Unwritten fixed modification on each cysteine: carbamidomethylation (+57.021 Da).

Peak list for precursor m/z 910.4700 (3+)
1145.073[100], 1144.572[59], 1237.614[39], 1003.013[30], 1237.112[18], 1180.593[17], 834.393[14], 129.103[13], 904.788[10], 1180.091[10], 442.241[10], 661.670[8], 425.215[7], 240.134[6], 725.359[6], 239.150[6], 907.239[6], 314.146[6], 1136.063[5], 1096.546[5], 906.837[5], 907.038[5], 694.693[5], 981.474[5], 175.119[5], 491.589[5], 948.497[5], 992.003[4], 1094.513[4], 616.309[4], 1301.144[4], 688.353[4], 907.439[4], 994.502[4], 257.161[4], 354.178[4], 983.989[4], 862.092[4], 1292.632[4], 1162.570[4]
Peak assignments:
175.119 y1 +R
834.393 y7
1162.570 y10 +SLQ
1003.013 y18 2+
1144.572 y21 2+ +PGE
1180.091 y22 2+ +A
1237.112 y23 2+ +N
1301.144 y24 2+ +Q
257.161 b2 +KQ
442.241 b4 +NA
725.359 b7 +PGE
948.497 b18 2+
994.502 y18-NH3 2+
1136.063 y21-NH3 2+
1292.632 y24-NH3 2+
239.150 b2-H2O
240.134 b2-NH3
354.178 b3-NH3
425.215 b4-NH3
904.788 p-NH3 3+
314.146 internal QNA
1145.073 y21 2+ isotope
1180.593 y22 2+ isotope
1237.614 y23 2+ isotope
Peptide: KQNAPGEPGGRPLQHSLQPTPCFGR
How sure: good
PTMs: only the fixed ones
Chemical formula: C117H185N39O35S
Calculated mass: 2728.3616 Da
Precursor error: +9.7 ppm
Share of listed intensity explained: 82%
Bonds covered: 8 of 24
From protein: ATP-dependent DNA helicase DDX31 (DDX31, Q9H8H2)
Residues: 804-828
Taxon: Homo sapiens
Order not fixed by the main ion series: P5-E7, P8-H15, S16-Q18, P19-G24

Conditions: Sample organism: Homo sapiens. Sample conditions: strain: HEK293; material: cells; fraction: 04. Digestion: trypsin. The fragments were produced by HCD.